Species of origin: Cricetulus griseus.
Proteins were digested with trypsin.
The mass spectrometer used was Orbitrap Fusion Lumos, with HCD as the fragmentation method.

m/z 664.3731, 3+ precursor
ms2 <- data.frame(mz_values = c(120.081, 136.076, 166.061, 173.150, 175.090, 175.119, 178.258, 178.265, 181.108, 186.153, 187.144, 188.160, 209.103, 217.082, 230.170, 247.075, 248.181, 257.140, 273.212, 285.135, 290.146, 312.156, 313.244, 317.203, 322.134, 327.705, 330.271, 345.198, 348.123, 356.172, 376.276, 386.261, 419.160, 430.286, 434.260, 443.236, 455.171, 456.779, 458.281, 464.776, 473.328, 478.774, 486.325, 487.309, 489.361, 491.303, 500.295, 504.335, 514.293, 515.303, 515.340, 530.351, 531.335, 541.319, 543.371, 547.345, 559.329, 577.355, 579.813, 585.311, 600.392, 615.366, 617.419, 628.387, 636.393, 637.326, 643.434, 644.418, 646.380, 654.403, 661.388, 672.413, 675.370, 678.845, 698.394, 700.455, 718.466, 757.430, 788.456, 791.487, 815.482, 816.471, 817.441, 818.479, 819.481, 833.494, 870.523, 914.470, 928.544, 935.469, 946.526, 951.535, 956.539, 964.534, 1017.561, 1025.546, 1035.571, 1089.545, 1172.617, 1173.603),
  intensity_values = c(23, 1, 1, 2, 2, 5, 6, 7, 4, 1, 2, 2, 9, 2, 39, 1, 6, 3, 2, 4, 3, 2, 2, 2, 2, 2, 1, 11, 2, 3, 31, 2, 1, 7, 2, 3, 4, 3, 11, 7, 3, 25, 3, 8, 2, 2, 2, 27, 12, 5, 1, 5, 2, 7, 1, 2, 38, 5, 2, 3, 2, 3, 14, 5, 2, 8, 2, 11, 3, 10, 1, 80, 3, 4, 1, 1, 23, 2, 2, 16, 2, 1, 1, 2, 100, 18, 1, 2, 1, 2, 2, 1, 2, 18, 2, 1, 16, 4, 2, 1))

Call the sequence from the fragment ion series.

The precursor, m/z 664.3731 with charge state 3+, has neutral mass 1990.097 Da.

y ladder as read from the C-terminus, with water plus a proton (19.018) as the base:
y1 376.276: +357.258 = K(+229.16)
y2 504.335: +128.059 = Q
y3 617.419: +113.084 = L/I
y4 718.466: +101.047 = T
y5 833.494: +115.028 = D
y6 964.534: +131.040 = M
y7 1035.571: +71.037 = A
MH+ - last y ion: 955.53 = an unread stretch

Here is the b series, read from the N-terminus and starting from a proton (1.007):
b1 345.198: +344.191 = D with the terminal +229.16
b2 458.281: +113.083 = L/I
b3 559.329: +101.048 = T
b4 672.413: +113.084 = L/I
b5 819.481: +147.068 = F
b6 956.539: +137.058 = H

The peptide in the match is (+229.16)-DITLFHAMDTLQK(+229.16), at 1990.096 Da by calculation. The ladders do not distinguish L from I.

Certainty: 99%
Ion assignments: 120.081 = imm F; 181.108 = int HA-CO; 209.103 = int HA; 217.082 = int DT; 230.170 = whole tag; 247.075 = int MD; 257.140 = int FH-CO; 285.135 = int FH; 317.203 = a(1); 345.198 = b(1); 348.123 = int MDT; 356.172 = int FHA; 376.276 = y(1); 419.160 = int AMDT; 430.286 = a(2); 455.171 = int HAMD; 458.281 = b(2); 478.774 = b(6)^2; 486.325 = y(2)-H2O; 487.309 = y(2)-NH3; 504.335 = y(2); 514.293 = b(7)^2; 531.335 = a(3); 541.319 = b(3)-H2O; 559.329 = b(3); 579.813 = b(8)^2; 600.392 = y(3)-NH3; 617.419 = y(3); 637.326 = b(9)^2; 644.418 = a(4); 654.403 = b(4)-H2O; 672.413 = b(4); 678.845 = b(10)-H2O^2; 700.455 = y(4)-H2O; 718.466 = y(4); 791.487 = a(5); 815.482 = y(5)-H2O; 816.471 = y(5)-NH3; 819.481 = b(5); 833.494 = y(5); 928.544 = a(6); 946.526 = y(6)-H2O; 956.539 = b(6); 964.534 = y(6); 1017.561 = y(7)-H2O; 1035.571 = y(7)